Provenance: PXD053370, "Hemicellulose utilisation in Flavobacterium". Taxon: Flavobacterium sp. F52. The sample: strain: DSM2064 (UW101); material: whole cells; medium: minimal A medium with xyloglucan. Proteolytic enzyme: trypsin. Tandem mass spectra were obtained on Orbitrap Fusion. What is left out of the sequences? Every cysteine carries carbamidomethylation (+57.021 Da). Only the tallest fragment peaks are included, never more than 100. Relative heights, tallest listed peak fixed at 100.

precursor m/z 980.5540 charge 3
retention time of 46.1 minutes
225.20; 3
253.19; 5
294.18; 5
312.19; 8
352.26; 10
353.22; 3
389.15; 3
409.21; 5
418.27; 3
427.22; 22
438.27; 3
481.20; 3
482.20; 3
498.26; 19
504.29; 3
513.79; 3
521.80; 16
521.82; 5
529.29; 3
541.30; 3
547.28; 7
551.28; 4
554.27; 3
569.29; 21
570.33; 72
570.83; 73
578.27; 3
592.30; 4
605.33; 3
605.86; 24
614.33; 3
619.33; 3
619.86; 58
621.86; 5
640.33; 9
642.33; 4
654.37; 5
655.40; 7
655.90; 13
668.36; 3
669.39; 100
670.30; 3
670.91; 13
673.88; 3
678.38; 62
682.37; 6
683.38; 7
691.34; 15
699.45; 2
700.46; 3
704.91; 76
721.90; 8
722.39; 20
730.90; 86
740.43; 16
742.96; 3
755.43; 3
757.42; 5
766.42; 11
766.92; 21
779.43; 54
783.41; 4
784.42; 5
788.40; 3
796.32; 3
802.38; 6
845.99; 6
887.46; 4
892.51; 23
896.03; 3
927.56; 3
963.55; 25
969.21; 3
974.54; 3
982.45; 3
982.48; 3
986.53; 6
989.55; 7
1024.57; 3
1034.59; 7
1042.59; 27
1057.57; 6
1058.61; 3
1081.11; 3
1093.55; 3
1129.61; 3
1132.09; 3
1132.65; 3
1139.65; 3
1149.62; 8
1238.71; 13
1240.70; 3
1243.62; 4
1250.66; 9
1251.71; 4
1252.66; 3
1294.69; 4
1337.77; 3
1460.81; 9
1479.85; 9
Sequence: (+26)-LLVPIHDLDPVVAAPLTDAALTPYSAIK
Estimated probability: 65%
Close rivals: other (35%)
Measured neutral mass: 2938.640 Da
Interpreted peaks: [(669.39, "b12(2+)"), (730.90, "y14(2+)"), (704.91, "b13(2+)"), (570.83, "b10(2+)+i"), (570.33, "b10(2+)"), (678.38, "y6"), (619.86, "b11(2+)"), (779.43, "y7"), (1042.59, "b9"), (963.55, "y9"), (892.51, "y8"), (427.22, "int. PLTD"), (569.29, "int. PLTDAA"), (722.39, "y14-NH3(2+)"), (498.26, "int. PLTDA"), (521.80, "b9(2+)"), (740.43, "b14(2+)"), (691.34, "int. PIHDLD"), (1238.71, "b11"), (766.42, "y15(2+)"), (352.26, "b3"), (1250.66, "y12"), (1460.81, "y14"), (1479.85, "b14"), (721.90, "y14-H2O(2+)"), (1149.62, "y11"), (312.19, "int. PLT"), (1034.59, "y10"), (682.37, "y13(2+)"), (253.19, "b2"), (757.42, "y15-H2O(2+)"), (294.18, "int. PLT-H2O"), (1294.69, "y25(2+)"), (896.03, "b17(2+)"), (927.56, "b8"), (1337.77, "b12"), (1024.57, "b20(2+)"), (353.22, "int. AAPL"), (481.20, "int. HDLD"), (1081.11, "b21(2+)"), (974.54, "precursor-H2O(3+)"), (1139.65, "b10"), (418.27, "y4"), (699.45, "b6")]